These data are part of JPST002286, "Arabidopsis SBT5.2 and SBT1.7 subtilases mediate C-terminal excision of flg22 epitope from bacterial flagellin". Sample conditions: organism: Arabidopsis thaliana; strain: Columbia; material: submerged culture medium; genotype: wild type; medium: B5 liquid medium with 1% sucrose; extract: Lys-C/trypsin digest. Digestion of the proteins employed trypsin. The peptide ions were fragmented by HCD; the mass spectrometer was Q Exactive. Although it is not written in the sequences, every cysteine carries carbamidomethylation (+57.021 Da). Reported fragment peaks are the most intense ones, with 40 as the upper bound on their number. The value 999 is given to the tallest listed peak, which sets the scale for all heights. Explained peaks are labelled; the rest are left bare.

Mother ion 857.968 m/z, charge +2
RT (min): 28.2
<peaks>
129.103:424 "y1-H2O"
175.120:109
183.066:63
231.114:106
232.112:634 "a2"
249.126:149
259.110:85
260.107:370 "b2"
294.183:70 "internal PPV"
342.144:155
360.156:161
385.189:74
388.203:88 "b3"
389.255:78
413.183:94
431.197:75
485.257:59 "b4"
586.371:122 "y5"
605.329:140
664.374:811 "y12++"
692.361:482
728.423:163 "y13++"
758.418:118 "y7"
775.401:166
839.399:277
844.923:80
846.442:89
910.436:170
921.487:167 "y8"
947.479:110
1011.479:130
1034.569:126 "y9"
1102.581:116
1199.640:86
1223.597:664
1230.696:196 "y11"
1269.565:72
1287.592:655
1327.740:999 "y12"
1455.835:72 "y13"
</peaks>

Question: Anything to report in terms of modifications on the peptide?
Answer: Nope.

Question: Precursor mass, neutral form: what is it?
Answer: The value is 1713.921 Da, the product of (m/z − 1.00728) and 2.

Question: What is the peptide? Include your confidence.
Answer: CVKPPVIYGDVSRPK
Match confidence: 99%